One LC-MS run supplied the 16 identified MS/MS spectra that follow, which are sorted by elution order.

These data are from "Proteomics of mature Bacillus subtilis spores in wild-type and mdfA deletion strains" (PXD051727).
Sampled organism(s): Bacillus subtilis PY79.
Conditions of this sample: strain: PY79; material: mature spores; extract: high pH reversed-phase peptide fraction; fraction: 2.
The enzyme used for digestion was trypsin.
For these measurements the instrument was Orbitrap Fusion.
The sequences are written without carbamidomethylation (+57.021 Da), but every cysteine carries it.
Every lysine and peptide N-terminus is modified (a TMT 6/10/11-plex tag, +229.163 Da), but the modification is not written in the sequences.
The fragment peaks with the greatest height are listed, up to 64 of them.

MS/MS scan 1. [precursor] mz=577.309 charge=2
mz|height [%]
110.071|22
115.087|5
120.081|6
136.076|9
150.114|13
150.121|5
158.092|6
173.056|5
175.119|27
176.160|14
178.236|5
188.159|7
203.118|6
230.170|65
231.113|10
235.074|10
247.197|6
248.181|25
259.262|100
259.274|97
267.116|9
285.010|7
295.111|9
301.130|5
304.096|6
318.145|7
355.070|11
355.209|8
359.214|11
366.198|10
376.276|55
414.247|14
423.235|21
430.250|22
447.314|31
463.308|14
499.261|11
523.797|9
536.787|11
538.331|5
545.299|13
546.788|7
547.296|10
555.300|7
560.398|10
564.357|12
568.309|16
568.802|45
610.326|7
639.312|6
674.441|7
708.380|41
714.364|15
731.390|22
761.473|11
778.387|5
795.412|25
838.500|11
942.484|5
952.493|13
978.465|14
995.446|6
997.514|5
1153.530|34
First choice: ERTDFTR (very likely, 90%)
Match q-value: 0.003 | Protein: General stress protein Ctc (ctc, P14194) | Taxon: Bacillus subtilis
Fragment assignments: 120.08 [F immonium], 158.09 [y1-NH3], 175.12 [y1], 230.17 [whole tag], 359.21 [b1], 366.20 [b4^2], 423.24 [y3], 568.31 [parent-H2O^2], 568.80 [parent-NH3^2], 639.31 [y5], 714.36 [b4-NH3], 731.39 [b4], 778.39 [y6-NH3], 795.41 [y6]

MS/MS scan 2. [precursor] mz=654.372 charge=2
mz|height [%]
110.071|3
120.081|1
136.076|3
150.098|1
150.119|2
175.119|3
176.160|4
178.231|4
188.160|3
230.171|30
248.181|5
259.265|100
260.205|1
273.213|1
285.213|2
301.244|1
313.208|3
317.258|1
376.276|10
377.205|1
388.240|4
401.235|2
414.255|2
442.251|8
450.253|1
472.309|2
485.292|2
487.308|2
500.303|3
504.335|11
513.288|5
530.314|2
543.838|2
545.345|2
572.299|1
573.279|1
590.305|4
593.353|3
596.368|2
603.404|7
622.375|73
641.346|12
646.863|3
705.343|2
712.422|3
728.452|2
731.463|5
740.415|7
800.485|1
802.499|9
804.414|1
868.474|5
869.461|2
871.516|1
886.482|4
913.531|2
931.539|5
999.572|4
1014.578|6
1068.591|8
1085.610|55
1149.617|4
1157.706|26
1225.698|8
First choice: M[+15.9949]EAQVQK (very likely, 90%)
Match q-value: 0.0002 | Protein: Uncharacterized protein YqjE (yqjE, P54542) | Taxon: Bacillus subtilis
Fragment assignments: 230.17 [whole tag], 376.28 [y1], 377.21 [b1], 442.25 [b2-CH4SO], 487.31 [y2-NH3], 504.34 [y2], 513.29 [b3-CH4SO], 603.40 [y3], 622.38 [parent-CH4SO^2], 641.35 [b4-CH4SO], 705.34 [b4], 731.46 [y4], 740.42 [b5-CH4SO], 802.50 [y5], 804.41 [b5], 868.47 [b6-CH4SO], 913.53 [y6-H2O], 931.54 [y6]

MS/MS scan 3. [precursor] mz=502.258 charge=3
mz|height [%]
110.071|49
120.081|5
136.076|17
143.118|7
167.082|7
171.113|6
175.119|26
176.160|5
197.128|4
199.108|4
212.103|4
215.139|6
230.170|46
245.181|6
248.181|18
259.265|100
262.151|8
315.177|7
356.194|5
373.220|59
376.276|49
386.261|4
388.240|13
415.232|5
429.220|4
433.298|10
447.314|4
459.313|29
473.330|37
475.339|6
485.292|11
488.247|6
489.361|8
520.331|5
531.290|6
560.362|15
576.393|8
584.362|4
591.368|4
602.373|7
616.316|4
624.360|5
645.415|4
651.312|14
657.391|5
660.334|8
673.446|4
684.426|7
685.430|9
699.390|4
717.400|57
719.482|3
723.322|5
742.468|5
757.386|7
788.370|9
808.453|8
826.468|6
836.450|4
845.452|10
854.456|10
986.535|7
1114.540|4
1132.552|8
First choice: GTLTDHYDPTR (near certain, 99%)
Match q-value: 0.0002 | Protein: Putative membrane protease YugP (yugP, O05248) | Taxon: Bacillus subtilis
Fragment assignments: 110.07 [H immonium], 136.08 [Y immonium], 171.11 [int. PT-CO], 175.12 [y1], 197.13 [int. TL-H2O], 199.11 [int. PT], 215.14 [int. TL], 230.17 [whole tag], 356.19 [y3-NH3], 373.22 [y3], 388.24 [b2], 473.33 [a3], 488.25 [y4], 584.36 [b4-H2O], 602.37 [b4], 651.31 [y5], 699.39 [b5-H2O], 717.40 [b5], 788.37 [y6], 826.47 [a6], 836.45 [b6-H2O], 854.46 [b6], 1114.54 [b8-H2O], 1132.55 [b8]

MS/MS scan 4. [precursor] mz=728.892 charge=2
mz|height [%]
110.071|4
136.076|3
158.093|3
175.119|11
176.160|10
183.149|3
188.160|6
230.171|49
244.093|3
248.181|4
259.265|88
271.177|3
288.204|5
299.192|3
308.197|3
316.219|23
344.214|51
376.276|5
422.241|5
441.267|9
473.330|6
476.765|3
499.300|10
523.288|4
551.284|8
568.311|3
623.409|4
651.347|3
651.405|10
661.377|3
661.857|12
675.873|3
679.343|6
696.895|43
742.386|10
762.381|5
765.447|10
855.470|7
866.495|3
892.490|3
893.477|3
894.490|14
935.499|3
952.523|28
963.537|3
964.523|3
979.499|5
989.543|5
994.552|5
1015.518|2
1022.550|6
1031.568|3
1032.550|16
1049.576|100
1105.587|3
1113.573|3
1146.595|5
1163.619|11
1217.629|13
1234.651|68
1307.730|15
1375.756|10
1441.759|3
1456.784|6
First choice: NPPINEQM[+15.9949]LR (near certain, 99%)
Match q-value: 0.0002 | Protein: UPF0154 protein YneF (yneF, P45708) | Taxon: Bacillus subtilis
Fragment assignments: 158.09 [y1-NH3], 175.12 [y1], 230.17 [whole tag], 271.18 [y2-NH3], 288.20 [y2], 316.22 [a1], 344.21 [b1], 441.27 [b2], 499.30 [y4-CH4SO], 623.41 [a4], 651.41 [b4], 696.90 [parent-CH4SO^2], 742.39 [y6-CH4SO], 765.45 [b5], 855.47 [y7-CH4SO], 866.50 [a6], 894.49 [b6], 952.52 [y8-CH4SO], 994.55 [a7], 1022.55 [b7], 1049.58 [y9-CH4SO], 1105.59 [b8-CH4SO], 1113.57 [y9], 1456.78 [parent]

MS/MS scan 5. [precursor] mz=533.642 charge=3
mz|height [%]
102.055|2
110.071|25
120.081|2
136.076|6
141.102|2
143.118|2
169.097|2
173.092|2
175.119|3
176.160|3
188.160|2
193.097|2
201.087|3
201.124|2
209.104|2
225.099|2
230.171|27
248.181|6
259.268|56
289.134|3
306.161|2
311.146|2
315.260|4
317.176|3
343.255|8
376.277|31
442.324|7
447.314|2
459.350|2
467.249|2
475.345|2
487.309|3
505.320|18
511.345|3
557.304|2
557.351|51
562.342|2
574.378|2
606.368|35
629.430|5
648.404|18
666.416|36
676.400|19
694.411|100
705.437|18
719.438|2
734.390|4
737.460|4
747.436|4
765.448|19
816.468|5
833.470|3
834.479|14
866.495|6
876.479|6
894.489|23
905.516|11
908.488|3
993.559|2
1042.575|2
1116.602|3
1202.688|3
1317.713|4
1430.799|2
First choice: IVDHAEVTEK (near certain, 99%)
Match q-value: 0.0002 | Protein: Ribosomal RNA small subunit methyltransferase A (rsmA, P37468) | Taxon: Bacillus subtilis
Fragment assignments: 102.06 [E immonium], 110.07 [H immonium], 173.09 [int. AE-CO], 201.09 [int. AE], 201.12 [int. VT], 209.10 [int. HA], 230.17 [whole tag], 315.26 [a1], 343.26 [b1], 376.28 [y1], 442.32 [b2], 487.31 [y2-H2O], 505.32 [y2], 557.35 [b3], 606.37 [y3], 666.42 [a4], 676.40 [b4-H2O], 694.41 [b4], 705.44 [y4], 747.44 [b5-H2O], 765.45 [b5], 816.47 [y5-H2O], 834.48 [y5], 866.50 [a6], 876.48 [b6-H2O], 894.49 [b6], 905.52 [y6], 993.56 [b7], 1042.58 [y7]

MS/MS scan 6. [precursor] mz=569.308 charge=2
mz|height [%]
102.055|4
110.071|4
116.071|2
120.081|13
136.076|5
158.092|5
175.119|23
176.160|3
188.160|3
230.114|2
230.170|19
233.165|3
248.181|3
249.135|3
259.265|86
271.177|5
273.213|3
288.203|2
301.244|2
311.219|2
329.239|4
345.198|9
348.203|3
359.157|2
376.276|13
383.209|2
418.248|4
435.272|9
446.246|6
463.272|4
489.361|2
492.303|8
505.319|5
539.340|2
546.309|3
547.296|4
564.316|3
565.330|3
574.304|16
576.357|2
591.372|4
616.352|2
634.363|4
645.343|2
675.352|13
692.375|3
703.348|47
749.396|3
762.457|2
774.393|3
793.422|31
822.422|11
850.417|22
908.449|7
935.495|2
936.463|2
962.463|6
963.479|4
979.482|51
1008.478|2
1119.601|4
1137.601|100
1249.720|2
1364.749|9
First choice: DTQEFLR (near certain, 99%)
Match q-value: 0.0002 | Protein: Putative dipeptidase YtjP (ytjP, O34944) | Taxon: Bacillus subtilis
Fragment assignments: 102.06 [E immonium], 120.08 [F immonium], 158.09 [y1-NH3], 175.12 [y1], 230.17 [whole tag], 271.18 [y2-NH3], 288.20 [y2], 345.20 [b1], 359.16 [int. TQE], 418.25 [a2], 435.27 [y3], 446.25 [b2], 546.31 [a3], 564.32 [y4], 574.30 [b3], 675.35 [y5-NH3], 692.38 [y5], 703.35 [b4], 793.42 [y6], 822.42 [a5], 850.42 [b5]

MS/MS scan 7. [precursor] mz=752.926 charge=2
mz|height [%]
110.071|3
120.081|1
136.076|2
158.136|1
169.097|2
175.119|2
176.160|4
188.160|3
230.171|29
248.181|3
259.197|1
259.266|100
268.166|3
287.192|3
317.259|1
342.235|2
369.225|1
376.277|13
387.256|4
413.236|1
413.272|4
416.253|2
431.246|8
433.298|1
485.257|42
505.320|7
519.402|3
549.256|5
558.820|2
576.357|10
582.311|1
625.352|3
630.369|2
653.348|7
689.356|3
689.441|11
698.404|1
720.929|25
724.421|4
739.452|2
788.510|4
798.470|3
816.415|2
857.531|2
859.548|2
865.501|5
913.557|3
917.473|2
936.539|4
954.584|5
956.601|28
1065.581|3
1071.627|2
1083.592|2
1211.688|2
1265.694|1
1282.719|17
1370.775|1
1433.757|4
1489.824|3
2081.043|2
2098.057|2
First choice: GM[+15.9949]DPAVLAEK (near certain, 99%)
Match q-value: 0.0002 | Protein: Phenylalanine--tRNA ligase beta subunit (pheT, P17922) | Taxon: Bacillus subtilis
Fragment assignments: 230.17 [whole tag], 259.20 [a1], 268.17 [int. PAV], 287.19 [b1], 376.28 [y1], 485.26 [b3-CH4SO], 505.32 [y2], 549.26 [b3], 576.36 [y3], 582.31 [b4-CH4SO], 653.35 [b5-CH4SO], 689.44 [y4], 720.93 [parent-CH4SO^2], 788.51 [y5], 816.42 [b6], 859.55 [y6], 865.50 [b7-CH4SO], 936.54 [b8-CH4SO], 956.60 [y7], 1065.58 [b9-CH4SO], 1071.63 [y8]

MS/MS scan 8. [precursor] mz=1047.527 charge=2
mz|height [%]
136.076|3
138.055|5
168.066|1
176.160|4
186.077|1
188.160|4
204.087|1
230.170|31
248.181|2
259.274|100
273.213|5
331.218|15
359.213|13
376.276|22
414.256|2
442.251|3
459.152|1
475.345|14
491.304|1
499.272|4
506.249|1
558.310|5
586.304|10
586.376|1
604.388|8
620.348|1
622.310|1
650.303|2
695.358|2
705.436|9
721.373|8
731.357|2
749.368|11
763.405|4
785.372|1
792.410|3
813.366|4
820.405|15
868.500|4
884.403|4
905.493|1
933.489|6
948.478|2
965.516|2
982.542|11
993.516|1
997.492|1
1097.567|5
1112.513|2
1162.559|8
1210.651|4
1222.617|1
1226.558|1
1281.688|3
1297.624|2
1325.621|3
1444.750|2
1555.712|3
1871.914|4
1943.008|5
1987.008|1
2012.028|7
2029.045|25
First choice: EM[+15.9949]GSYALDNYTEVK (near certain, 99%)
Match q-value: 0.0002 | Protein: Putative aldehyde dehydrogenase DhaS (dhaS, O34660) | Taxon: Bacillus subtilis
Fragment assignments: 136.08 [Y immonium], 230.17 [whole tag], 331.22 [a1], 359.21 [b1], 376.28 [y1], 442.25 [b2-CH4SO], 475.35 [y2], 499.27 [b3-CH4SO], 506.25 [b2], 586.30 [b4-CH4SO], 586.38 [y3-H2O], 604.39 [y3], 622.31 [a4], 650.30 [b4], 705.44 [y4], 749.37 [b5-CH4SO], 785.37 [a5], 813.37 [b5], 820.41 [b6-CH4SO], 868.50 [y5], 884.40 [b6], 933.49 [b7-CH4SO], 965.52 [y6-NH3], 982.54 [y6], 997.49 [b7], 1097.57 [y7], 1112.51 [b8], 1162.56 [b9-CH4SO], 1210.65 [y8], 1226.56 [b9], 1281.69 [y9], 1325.62 [b10-CH4SO], 1444.75 [y10], 1555.71 [b12-CH4SO]

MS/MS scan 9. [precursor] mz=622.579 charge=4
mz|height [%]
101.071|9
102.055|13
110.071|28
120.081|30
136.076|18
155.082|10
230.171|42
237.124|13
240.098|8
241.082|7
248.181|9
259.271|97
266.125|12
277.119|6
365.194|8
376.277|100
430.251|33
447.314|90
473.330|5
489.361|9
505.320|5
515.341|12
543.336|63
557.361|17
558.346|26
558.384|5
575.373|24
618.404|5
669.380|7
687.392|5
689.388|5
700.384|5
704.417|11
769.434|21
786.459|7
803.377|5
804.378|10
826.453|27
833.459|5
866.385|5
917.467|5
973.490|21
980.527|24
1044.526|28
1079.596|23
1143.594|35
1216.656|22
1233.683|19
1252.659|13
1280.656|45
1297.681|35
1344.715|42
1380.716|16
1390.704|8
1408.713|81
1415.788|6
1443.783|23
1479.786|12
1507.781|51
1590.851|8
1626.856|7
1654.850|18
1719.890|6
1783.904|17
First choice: AELPEGM[+15.9949]AVHQVFEEQAK (near certain, 99%)
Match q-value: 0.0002 | Protein: Surfactin synthase subunit 2 (srfAB, Q04747) | Taxon: Bacillus subtilis
Fragment assignments: 101.07 [Q immonium], 102.06 [E immonium], 110.07 [H immonium], 120.08 [F immonium], 230.17 [whole tag], 266.13 [int. HQ], 277.12 [int. FE], 365.19 [int. VHQ], 376.28 [y1], 430.25 [b2], 447.31 [y2], 515.34 [a3], 543.34 [b3], 557.36 [y3-H2O], 558.35 [y3-NH3], 575.37 [y3], 687.39 [y4-NH3], 704.42 [y4], 769.43 [b5], 826.45 [b6], 833.46 [y5], 973.49 [b7], 980.53 [y6], 1044.53 [b8], 1079.60 [y7], 1143.59 [b9], 1216.66 [b10-CH4SO], 1252.66 [a10], 1280.66 [b10], 1344.72 [y9], 1380.72 [a11], 1390.70 [b11-H2O], 1408.71 [b11], 1443.78 [y10], 1479.79 [a12], 1507.78 [b12], 1590.85 [b13-CH4SO], 1626.86 [a13], 1654.85 [b13], 1719.89 [b14-CH4SO], 1783.90 [b14]

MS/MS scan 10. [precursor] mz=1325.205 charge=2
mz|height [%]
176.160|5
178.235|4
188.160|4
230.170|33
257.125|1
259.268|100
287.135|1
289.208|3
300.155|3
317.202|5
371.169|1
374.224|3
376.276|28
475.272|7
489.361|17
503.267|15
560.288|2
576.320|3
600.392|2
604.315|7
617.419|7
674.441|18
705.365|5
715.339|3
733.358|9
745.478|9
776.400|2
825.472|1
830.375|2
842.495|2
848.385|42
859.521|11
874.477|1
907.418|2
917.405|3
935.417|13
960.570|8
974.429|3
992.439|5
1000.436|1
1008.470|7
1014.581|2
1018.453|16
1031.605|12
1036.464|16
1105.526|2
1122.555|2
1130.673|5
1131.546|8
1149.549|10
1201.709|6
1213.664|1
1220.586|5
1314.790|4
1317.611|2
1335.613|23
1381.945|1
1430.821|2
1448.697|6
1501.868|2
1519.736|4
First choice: SGETEDSTIADIAVATNAGQIK (near certain, 99%)
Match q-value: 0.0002 | Protein: Enolase (eno, P37869) | Taxon: Bacillus subtilis
Fragment assignments: 230.17 [whole tag], 257.13 [int. AGQ], 287.14 [int. ATN], 289.21 [a1], 300.16 [int. IAD], 317.20 [b1], 371.17 [int. NAGQ], 374.22 [b2], 376.28 [y1], 475.27 [a3], 489.36 [y2], 503.27 [b3], 576.32 [a4], 600.39 [y3-NH3], 604.32 [b4], 617.42 [y3], 674.44 [y4], 705.37 [a5], 733.36 [b5], 745.48 [y5], 830.38 [b6-H2O], 842.50 [y6-NH3], 848.39 [b6], 859.52 [y6], 907.42 [a7], 917.41 [b7-H2O], 935.42 [b7], 960.57 [y7], 1008.47 [a8], 1014.58 [y8-NH3], 1018.45 [b8-H2O], 1031.61 [y8], 1036.46 [b8], 1130.67 [y9], 1131.55 [b9-H2O], 1149.55 [b9], 1201.71 [y10], 1220.59 [b10], 1314.79 [y11], 1317.61 [b11-H2O], 1335.61 [b11], 1448.70 [b12], 1519.74 [b13]

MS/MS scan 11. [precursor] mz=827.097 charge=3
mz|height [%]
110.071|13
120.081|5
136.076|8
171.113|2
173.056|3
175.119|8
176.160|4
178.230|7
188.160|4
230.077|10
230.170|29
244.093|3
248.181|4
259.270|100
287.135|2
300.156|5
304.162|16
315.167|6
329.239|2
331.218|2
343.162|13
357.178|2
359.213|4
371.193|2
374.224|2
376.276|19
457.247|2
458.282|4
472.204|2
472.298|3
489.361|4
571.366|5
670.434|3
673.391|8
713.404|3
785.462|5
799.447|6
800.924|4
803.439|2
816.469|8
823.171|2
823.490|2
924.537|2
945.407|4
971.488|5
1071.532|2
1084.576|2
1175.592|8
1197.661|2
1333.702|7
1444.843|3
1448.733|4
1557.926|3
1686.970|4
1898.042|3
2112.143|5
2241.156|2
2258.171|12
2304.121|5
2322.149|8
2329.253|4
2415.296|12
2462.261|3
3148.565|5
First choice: VEIVNFEDHENTGNYLK (very likely, 90%)
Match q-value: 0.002 | Protein: Uncharacterized zinc-type alcohol dehydrogenase-like protein AdhB (adhB, O06012) | Taxon: Bacillus subtilis
Fragment assignments: 110.07 [H immonium], 120.08 [F immonium], 136.08 [Y immonium], 230.17 [whole tag], 329.24 [b1], 376.28 [y1], 458.28 [b2], 489.36 [y2], 571.37 [b3], 670.43 [b4], 823.49 [y5], 924.54 [y6]
Probable co-eluting peptide: GSITLDGKDVLEM[+15.9949]EVDER [z=3] - 175.12 [y1], 304.16 [y2], 374.22 [b2], 816.47 [b6], 1444.84 [b10], 1557.93 [b11], 1686.97 [b12]

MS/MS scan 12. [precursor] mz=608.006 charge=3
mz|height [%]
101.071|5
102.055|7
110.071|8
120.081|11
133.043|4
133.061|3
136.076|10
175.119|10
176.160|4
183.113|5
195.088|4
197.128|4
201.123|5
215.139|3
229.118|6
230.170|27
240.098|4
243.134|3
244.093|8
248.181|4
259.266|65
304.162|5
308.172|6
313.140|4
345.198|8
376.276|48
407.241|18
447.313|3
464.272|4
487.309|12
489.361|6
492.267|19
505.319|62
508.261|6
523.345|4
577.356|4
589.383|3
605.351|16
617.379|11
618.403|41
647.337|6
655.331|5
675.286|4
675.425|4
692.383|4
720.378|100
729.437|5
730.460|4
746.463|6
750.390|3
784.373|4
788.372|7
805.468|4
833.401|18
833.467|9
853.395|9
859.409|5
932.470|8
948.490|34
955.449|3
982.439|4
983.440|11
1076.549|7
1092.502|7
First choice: DFIDIDQQIEK (near certain, 99%)
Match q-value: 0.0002 | Protein: Shikimate kinase (aroK, P37944) | Taxon: Bacillus subtilis
Fragment assignments: 101.07 [Q immonium], 102.06 [E immonium], 120.08 [F immonium], 201.12 [int. ID-CO], 215.14 [int. IE-CO], 229.12 [int. ID], 230.17 [whole tag], 243.13 [int. IE], 244.09 [int. DQ], 345.20 [b1], 376.28 [y1], 464.27 [a2], 487.31 [y2-H2O], 492.27 [b2], 505.32 [y2], 577.36 [a3], 605.35 [b3], 618.40 [y3], 692.38 [a4], 720.38 [b4], 729.44 [y4-NH3], 746.46 [y4], 805.47 [a5], 833.47 [b5], 948.49 [b6], 1076.55 [b7]

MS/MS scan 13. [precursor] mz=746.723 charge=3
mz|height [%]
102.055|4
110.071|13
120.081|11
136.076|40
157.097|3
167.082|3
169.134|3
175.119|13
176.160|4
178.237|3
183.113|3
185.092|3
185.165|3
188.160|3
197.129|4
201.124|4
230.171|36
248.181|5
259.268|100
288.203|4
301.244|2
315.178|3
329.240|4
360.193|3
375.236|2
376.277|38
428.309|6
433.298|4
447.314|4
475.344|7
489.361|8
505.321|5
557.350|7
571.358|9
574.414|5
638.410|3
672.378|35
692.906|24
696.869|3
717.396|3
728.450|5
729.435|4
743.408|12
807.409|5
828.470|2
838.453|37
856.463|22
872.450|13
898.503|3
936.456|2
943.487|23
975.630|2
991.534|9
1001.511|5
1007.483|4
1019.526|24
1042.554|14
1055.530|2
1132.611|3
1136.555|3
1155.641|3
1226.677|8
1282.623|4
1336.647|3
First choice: VVEDPSYIVAEGDM[+15.9949]LSIR (near certain, 99%)
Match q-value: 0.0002 | Protein: Ribosome-associated protein quality control protein P2 (rqcP2, P71020) | Taxon: Bacillus subtilis
Fragment assignments: 102.06 [E immonium], 136.08 [Y immonium], 175.12 [y1], 230.17 [whole tag], 288.20 [y2], 301.24 [a1], 329.24 [b1], 375.24 [y3], 428.31 [b2], 557.35 [b3], 571.36 [y5-CH4SO], 672.38 [b4], 743.41 [y7-CH4SO], 807.41 [y7], 828.47 [a6], 838.45 [b6-H2O], 856.46 [b6], 872.45 [y8-CH4SO], 943.49 [y9-CH4SO], 991.53 [a7], 1001.51 [b7-H2O], 1007.48 [y9], 1019.53 [b7], 1042.55 [y10-CH4SO], 1132.61 [b8], 1155.64 [y11-CH4SO]

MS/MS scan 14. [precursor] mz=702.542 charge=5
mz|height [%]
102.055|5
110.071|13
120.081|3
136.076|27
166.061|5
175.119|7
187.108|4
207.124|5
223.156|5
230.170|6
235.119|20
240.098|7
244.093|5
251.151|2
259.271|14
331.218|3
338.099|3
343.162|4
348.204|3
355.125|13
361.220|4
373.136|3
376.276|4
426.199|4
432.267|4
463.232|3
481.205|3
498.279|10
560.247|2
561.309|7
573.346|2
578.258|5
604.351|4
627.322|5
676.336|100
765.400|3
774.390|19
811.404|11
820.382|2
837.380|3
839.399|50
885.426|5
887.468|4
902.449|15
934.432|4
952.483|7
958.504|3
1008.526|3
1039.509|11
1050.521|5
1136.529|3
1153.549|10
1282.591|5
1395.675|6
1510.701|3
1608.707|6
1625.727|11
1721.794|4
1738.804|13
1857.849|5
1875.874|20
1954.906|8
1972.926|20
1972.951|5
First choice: TTEDYIEQDVLPHIDDIENHQFEHSVR (near certain, 99%)
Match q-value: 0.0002 | Protein: Probable acyl-CoA dehydrogenase (fadE, O32176) | Taxon: Bacillus subtilis
Fragment assignments: 102.06 [E immonium], 110.07 [H immonium], 120.08 [F immonium], 136.08 [Y immonium], 175.12 [y1], 187.11 [int. SV], 207.12 [int. PH-CO], 223.16 [int. HI-CO], 230.17 [whole tag], 235.12 [int. PH], 244.09 [int. QD], 251.15 [int. HI], 331.22 [b1], 343.16 [int. QDV], 348.20 [int. LPH], 355.13 [int. EQD-H2O], 361.22 [y3], 373.14 [int. EQD], 432.27 [b2], 463.23 [int. PHID], 481.21 [int. HIDD], 498.28 [y4], 561.31 [b3], 578.26 [int. PHIDD], 627.32 [y5], 676.34 [b4], 774.39 [y6], 811.40 [a5], 839.40 [b5], 885.43 [y7-NH3], 902.45 [y7], 952.48 [b6], 1039.51 [y8], 1136.53 [y9-NH3], 1153.55 [y9], 1282.59 [y10], 1395.68 [y11], 1510.70 [y12], 1608.71 [y13-NH3], 1625.73 [y13], 1721.79 [y14-NH3], 1738.80 [y14], 1857.85 [y15-H2O], 1875.87 [y15], 1954.91 [y16-H2O], 1972.93 [y16]

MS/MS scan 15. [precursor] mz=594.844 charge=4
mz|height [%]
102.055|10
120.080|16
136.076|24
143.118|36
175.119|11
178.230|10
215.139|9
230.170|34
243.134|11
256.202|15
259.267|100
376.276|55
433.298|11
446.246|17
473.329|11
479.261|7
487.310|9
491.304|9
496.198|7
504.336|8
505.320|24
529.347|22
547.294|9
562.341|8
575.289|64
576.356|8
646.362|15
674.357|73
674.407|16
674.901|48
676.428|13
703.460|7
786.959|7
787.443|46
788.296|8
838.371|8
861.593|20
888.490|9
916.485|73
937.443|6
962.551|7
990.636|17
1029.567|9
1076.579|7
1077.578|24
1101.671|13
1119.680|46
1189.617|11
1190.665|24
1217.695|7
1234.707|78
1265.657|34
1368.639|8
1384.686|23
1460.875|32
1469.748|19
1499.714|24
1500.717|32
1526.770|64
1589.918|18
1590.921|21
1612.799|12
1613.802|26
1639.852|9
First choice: TDEVLEIIDEEKQK (near certain, 99%)
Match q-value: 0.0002 | Protein: Putative acetyltransferase YjbC (yjbC, O31601) | Taxon: Bacillus subtilis
Fragment assignments: 102.06 [E immonium], 215.14 [int. LE-CO], 230.17 [whole tag], 243.13 [int. LE], 376.28 [y1], 446.25 [b2], 487.31 [y2-NH3], 504.34 [y2], 547.29 [a3], 575.29 [b3], 646.36 [a4], 674.36 [b4], 787.44 [b5], 861.59 [y3], 888.49 [a6], 916.49 [b6], 990.64 [y4], 1029.57 [b7], 1101.67 [y5-H2O], 1119.68 [y5], 1234.71 [y6], 1460.88 [y8], 1589.92 [y9], 1590.92 [y9 iso1]

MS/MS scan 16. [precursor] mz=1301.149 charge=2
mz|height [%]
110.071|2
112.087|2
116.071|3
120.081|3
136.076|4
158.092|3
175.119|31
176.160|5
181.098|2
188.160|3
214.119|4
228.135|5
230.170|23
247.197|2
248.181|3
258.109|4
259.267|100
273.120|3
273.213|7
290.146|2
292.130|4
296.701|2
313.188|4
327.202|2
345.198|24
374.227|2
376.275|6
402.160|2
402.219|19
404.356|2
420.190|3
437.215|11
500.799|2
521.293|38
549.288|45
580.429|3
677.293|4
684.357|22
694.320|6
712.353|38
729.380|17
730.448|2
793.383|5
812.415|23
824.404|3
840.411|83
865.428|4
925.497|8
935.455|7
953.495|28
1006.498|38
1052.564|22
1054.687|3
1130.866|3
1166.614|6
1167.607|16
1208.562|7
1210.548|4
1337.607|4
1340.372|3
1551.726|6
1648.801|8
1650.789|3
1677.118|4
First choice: DGFYQIVNVQSDAAAVQEFDR (near certain, 99%)
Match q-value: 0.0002 | Protein: Small ribosomal subunit protein bS6 (rpsF, P21468) | Taxon: Bacillus subtilis
Fragment assignments: 112.09 [R-NH3 immonium], 120.08 [F immonium], 136.08 [Y immonium], 158.09 [y1-NH3], 175.12 [y1], 214.12 [int. VN], 228.14 [int. VQ], 230.17 [whole tag], 258.11 [int. QE], 273.12 [y2-NH3], 290.15 [y2], 292.13 [int. YQ], 313.19 [int. VNV], 327.20 [int. IVN], 345.20 [b1], 374.23 [a2], 402.16 [int. QSDA], 402.22 [b2], 420.19 [y3-NH3], 437.22 [y3], 521.29 [a3], 549.29 [b3], 677.29 [y5-NH3], 684.36 [a4], 694.32 [y5], 712.35 [b4], 793.38 [y6], 812.42 [a5], 840.41 [b5], 925.50 [a6], 935.46 [y8], 953.50 [b6], 1006.50 [y9], 1052.56 [b7], 1166.61 [b8], 1208.56 [y11], 1648.80 [y15]